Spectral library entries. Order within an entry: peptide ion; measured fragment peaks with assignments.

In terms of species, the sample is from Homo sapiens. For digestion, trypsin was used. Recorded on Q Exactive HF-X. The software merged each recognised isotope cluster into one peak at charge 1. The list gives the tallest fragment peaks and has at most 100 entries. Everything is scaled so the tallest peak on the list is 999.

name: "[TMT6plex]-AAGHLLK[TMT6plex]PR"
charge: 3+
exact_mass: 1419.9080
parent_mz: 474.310
Mz: [101.071, 102.055, 110.071, 112.087, 113.071, 115.087, 116.071, 120.081, 133.043, 136.076, 140.082, 155.081, 157.061, 157.108, 157.133, 158.092, 159.092, 171.113, 173.092, 173.150, 175.119, 176.160, 178.053, 186.153, 188.160, 201.087, 212.139, 230.170, 248.180, 255.145, 266.125, 269.124, 272.172, 273.212, 287.135, 301.207, 313.206, 313.243, 326.211, 330.270, 331.218, 347.098, 371.760, 372.244, 376.276, 386.260, 392.711, 410.201, 429.266, 439.231, 446.245, 450.245, 455.318, 457.237, 471.348, 491.248, 491.302, 499.345, 533.279, 534.282, 538.330, 552.300, 566.325, 582.288, 584.433, 612.402, 629.430, 651.332, 679.409, 725.488, 742.514, 748.350, 792.490, 809.519, 838.569, 855.598, 876.407, 877.394, 947.527, 974.548, 992.660, 994.629, 1035.628, 1049.678, 1104.663, 1106.658, 1108.665, 1110.684, 1112.675, 1120.714, 1121.759, 1149.752, 1191.752, 1246.766, 1264.792, 1265.702, 1294.790, 1403.891, 1420.914, 1421.820]
I: [19, 62, 235, 43, 24, 55, 21, 86, 17, 91, 20, 28, 21, 21, 15, 64, 15, 18, 76, 24, 235, 17, 30, 19, 31, 27, 34, 515, 79, 89, 22, 28, 110, 35, 25, 49, 28, 31, 19, 29, 22, 38, 17, 38, 273, 84, 18, 16, 168, 19, 27, 32, 23, 27, 48, 22, 55, 33, 16, 22, 182, 17, 386, 18, 23, 24, 41, 16, 136, 29, 67, 66, 29, 23, 15, 68, 22, 21, 322, 21, 35, 16, 27, 73, 20, 39, 44, 40, 26, 72, 27, 165, 76, 101, 852, 37, 19, 16, 999, 50]
ion: [null, null, "H immonium", "R-NH3 immonium", null, null, null, null, null, null, null, null, null, "y1-H2O", null, "y1-NH3", null, null, null, null, "y1", null, null, null, null, null, null, "cleaved tag", null, "y2-NH3", "internal-AGH", null, "y2", "a1", null, "b1", null, null, null, null, null, null, "y4^2", "b2", null, null, null, null, "b3", null, null, null, null, null, null, null, null, null, null, null, "a4", null, "b4", null, "internal-LLK[TMT6plex]", "y3-NH3", "y3", null, "b5", "y4-NH3", "y4", null, "b6", null, "y5-NH3", "y5", null, null, null, null, "y6", null, null, "y7", null, null, null, null, null, "y8", "a7", "b7", null, null, null, null, null, null, "prec", null]
Estimated confidence: confident

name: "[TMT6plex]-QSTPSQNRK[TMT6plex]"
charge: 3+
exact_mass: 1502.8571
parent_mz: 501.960
Mz: [101.071, 110.072, 112.087, 116.017, 133.043, 153.066, 158.093, 171.077, 175.119, 185.093, 186.154, 188.160, 203.113, 214.370, 230.171, 250.656, 255.648, 264.654, 272.136, 301.208, 302.212, 317.203, 330.234, 358.230, 376.277, 387.301, 414.293, 415.296, 431.283, 445.262, 472.227, 472.321, 474.333, 483.278, 515.352, 518.315, 528.299, 546.311, 573.804, 574.285, 617.330, 629.395, 645.324, 664.863, 702.398, 703.451, 712.385, 730.396, 843.388, 844.489, 846.438, 847.446, 941.537, 958.567, 985.535, 1001.560, 1059.614, 1128.598, 1146.646, 1176.609, 1187.613, 1193.639, 1194.629, 1256.690, 1274.706, 1301.715, 1304.724, 1330.723, 1345.743, 1348.750, 1459.841, 1485.857, 1503.867]
I: [20, 19, 12, 27, 24, 11, 16, 19, 41, 11, 10, 17, 13, 30, 236, 10, 10, 14, 11, 17, 24, 25, 23, 57, 68, 11, 15, 83, 26, 42, 18, 12, 47, 26, 15, 21, 25, 110, 112, 11, 10, 44, 15, 28, 10, 26, 13, 27, 17, 16, 27, 55, 60, 83, 32, 422, 26, 21, 20, 11, 46, 21, 26, 12, 46, 29, 22, 73, 241, 400, 48, 42, 999]
ion: ["Q immonium", null, "R-NH3 immonium", null, null, null, null, null, null, null, null, null, null, null, "cleaved tag", null, null, null, null, null, null, null, "a1", "b1", "y1", null, null, null, null, "b2", null, null, null, null, "y2-NH3", "a3", "b3-H2O", "b3", null, null, null, "y3-NH3", null, null, "a5", null, "b5-H2O", "b5", null, "y5-NH3", null, null, "y6-NH3", "y6", null, null, "y7", "b8", "y8", null, null, null, null, null, null, null, null, null, null, null, null, null, "prec"]
Estimated confidence: confident

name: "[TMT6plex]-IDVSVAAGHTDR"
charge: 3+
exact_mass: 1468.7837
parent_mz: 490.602
Mz: [101.071, 110.071, 112.087, 115.086, 116.071, 120.081, 136.076, 155.126, 158.092, 158.136, 159.092, 159.113, 159.133, 167.093, 173.150, 175.119, 176.159, 186.153, 188.160, 195.088, 207.113, 213.246, 230.170, 239.114, 248.180, 266.125, 284.135, 290.146, 315.259, 330.233, 343.254, 344.171, 358.229, 372.245, 376.276, 380.731, 386.260, 391.193, 400.276, 444.301, 448.242, 471.312, 473.293, 473.330, 474.837, 510.242, 519.280, 521.293, 523.344, 528.252, 542.350, 557.349, 572.360, 576.281, 585.274, 604.366, 616.387, 620.327, 623.343, 626.372, 629.382, 641.381, 644.382, 656.310, 659.392, 715.454, 725.440, 727.348, 743.450, 760.450, 814.487, 822.447, 824.394, 824.447, 825.455, 838.497, 856.510, 915.557, 915.602, 919.597, 980.517, 980.571, 1003.577, 1081.661, 1093.679, 1111.727, 1135.673, 1151.700, 1153.696, 1160.715, 1239.791, 1251.734, 1269.726, 1293.803, 1296.808, 1310.827, 1314.836, 1388.832, 1406.840, 1468.950]
I: [30, 216, 36, 33, 30, 79, 82, 20, 76, 19, 69, 18, 19, 27, 43, 386, 46, 30, 37, 63, 20, 42, 575, 19, 51, 29, 27, 24, 42, 43, 79, 19, 91, 27, 251, 24, 24, 95, 26, 27, 18, 82, 19, 57, 19, 38, 46, 25, 67, 137, 60, 209, 44, 45, 201, 65, 51, 64, 22, 31, 46, 19, 365, 178, 48, 33, 29, 214, 103, 22, 45, 34, 130, 37, 76, 58, 40, 427, 34, 28, 316, 424, 49, 26, 26, 98, 20, 71, 114, 126, 64, 178, 20, 54, 34, 708, 325, 41, 69, 999]
ion: [null, "H immonium", "R-NH3 immonium", null, null, null, null, null, "y1-NH3", null, null, null, null, null, null, "y1", null, null, null, null, null, null, "cleaved tag", null, null, "internal-AGH", "y5-H2O^2", "y2", "a1", null, "b1", null, null, null, null, null, null, "y3", null, null, null, null, null, null, null, "y4-H2O", null, null, null, "y4", null, "b3", null, null, "y5", null, "a4", null, null, "b4-H2O", null, null, "b4", "y6", null, "a5", "b5-H2O", "y7", "b5", null, "b6", null, null, null, null, null, null, null, null, null, null, null, null, null, null, null, null, null, null, null, null, null, null, null, null, null, null, null, null, null]
Estimated confidence: confident

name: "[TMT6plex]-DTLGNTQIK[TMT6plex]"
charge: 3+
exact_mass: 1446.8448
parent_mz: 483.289
Mz: [100.112, 101.071, 102.055, 104.053, 110.071, 119.081, 120.081, 136.039, 136.062, 136.076, 152.057, 156.077, 158.092, 159.091, 170.092, 171.076, 172.072, 173.149, 175.119, 176.159, 183.149, 188.160, 197.128, 198.087, 212.103, 213.410, 216.098, 223.134, 230.114, 230.170, 238.082, 244.157, 244.659, 248.180, 285.694, 288.203, 300.207, 317.202, 331.254, 345.197, 370.228, 376.276, 384.708, 386.264, 388.239, 415.733, 418.250, 446.245, 464.323, 473.329, 480.319, 487.308, 489.360, 490.253, 505.316, 508.317, 531.334, 535.308, 536.311, 559.329, 562.366, 576.356, 590.409, 600.392, 603.336, 616.351, 617.419, 619.382, 633.377, 638.361, 640.386, 664.351, 665.353, 666.357, 678.352, 702.400, 703.493, 713.415, 730.393, 734.378, 735.381, 785.433, 813.431, 831.440, 928.606, 1014.671, 1072.712, 1089.725, 1117.771, 1131.732, 1133.725, 1137.752, 1139.743, 1218.819, 1246.827, 1272.839, 1289.855, 1293.863, 1403.953, 1447.983]
I: [53, 68, 48, 29, 432, 29, 65, 19, 29, 301, 30, 30, 24, 19, 19, 31, 38, 32, 89, 38, 21, 21, 43, 26, 29, 103, 27, 22, 36, 396, 23, 19, 25, 39, 22, 110, 35, 30, 26, 75, 21, 999, 21, 25, 117, 33, 41, 244, 32, 67, 23, 75, 490, 144, 97, 32, 74, 49, 127, 191, 48, 145, 37, 127, 182, 305, 60, 78, 48, 37, 57, 47, 85, 120, 19, 50, 26, 49, 230, 57, 72, 21, 81, 93, 38, 87, 24, 26, 50, 74, 55, 18, 38, 75, 28, 28, 621, 207, 30, 780]
ion: [null, "Q immonium", null, null, null, null, null, null, null, null, null, null, null, null, null, null, null, null, null, null, null, null, null, null, null, null, null, null, null, "cleaved tag", null, null, null, null, null, null, null, "a1", null, "b1", null, "y1", null, null, null, null, "a2", "b2", null, null, null, null, "y2", null, null, null, "a3", null, null, "b3", null, null, null, "y3-NH3", null, "b4", "y3", null, null, null, null, null, null, null, null, "a5", null, null, "b5", null, null, null, "b6-H2O", "b6", null, null, null, null, null, null, null, null, null, null, null, null, null, null, null, null]
Estimated confidence: confident

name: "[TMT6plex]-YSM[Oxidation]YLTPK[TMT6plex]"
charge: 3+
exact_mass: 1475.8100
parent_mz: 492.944
Mz: [101.071, 102.055, 110.071, 115.087, 119.049, 120.081, 124.076, 136.076, 141.102, 143.118, 144.077, 150.092, 152.107, 158.093, 171.113, 172.072, 173.092, 173.129, 173.150, 175.119, 176.160, 181.097, 183.113, 185.165, 186.124, 188.160, 195.113, 199.652, 201.124, 212.660, 214.118, 215.139, 225.668, 226.119, 227.635, 229.173, 230.170, 235.083, 237.168, 238.676, 240.134, 248.180, 268.130, 275.228, 284.124, 285.156, 314.225, 315.201, 327.167, 329.239, 336.763, 343.255, 345.197, 356.752, 365.240, 376.276, 386.260, 393.234, 400.275, 406.733, 425.318, 441.805, 460.334, 462.256, 473.329, 480.266, 482.256, 484.331, 495.351, 495.853, 496.354, 535.309, 556.367, 563.304, 574.376, 584.362, 609.291, 621.336, 627.302, 659.393, 669.450, 683.841, 698.372, 726.367, 762.371, 772.477, 790.366, 819.403, 829.556, 830.565, 834.576, 839.451, 920.663, 940.500, 1033.688, 1035.694, 1104.786, 1112.631, 1190.814, 1394.809]
I: [33, 36, 268, 23, 36, 120, 22, 741, 23, 24, 64, 22, 22, 30, 22, 194, 39, 37, 29, 151, 36, 23, 26, 24, 69, 22, 37, 22, 27, 50, 46, 87, 93, 57, 34, 21, 611, 43, 244, 79, 38, 56, 53, 56, 36, 110, 59, 44, 32, 44, 33, 32, 69, 36, 28, 725, 49, 74, 43, 24, 38, 62, 89, 210, 999, 303, 101, 63, 120, 147, 149, 112, 37, 255, 198, 32, 141, 49, 632, 81, 27, 23, 241, 183, 160, 39, 309, 21, 24, 24, 66, 34, 111, 76, 80, 61, 153, 29, 452, 27]
ion: [null, null, null, null, null, null, null, "Y immonium", null, null, null, null, null, null, null, null, null, null, null, null, null, null, null, null, null, null, null, null, null, null, null, "internal-LT", null, null, null, null, "cleaved tag", null, "y2^2", null, null, null, null, null, null, null, null, null, null, null, null, null, null, null, "a1", "y1", null, "b1", null, null, null, null, null, "b2-H2O", "y2", "b2", null, null, null, null, null, null, "y3-H2O", "b3-CH4SO", "y3", null, "b3-H2O", null, "b3", null, "y4-H2O", null, null, "b4-CH4SO", "a4", null, "b4", null, null, null, null, "b5-CH4SO", null, "b6-CH4SO", null, null, null, null, null, null]
Estimated confidence: confident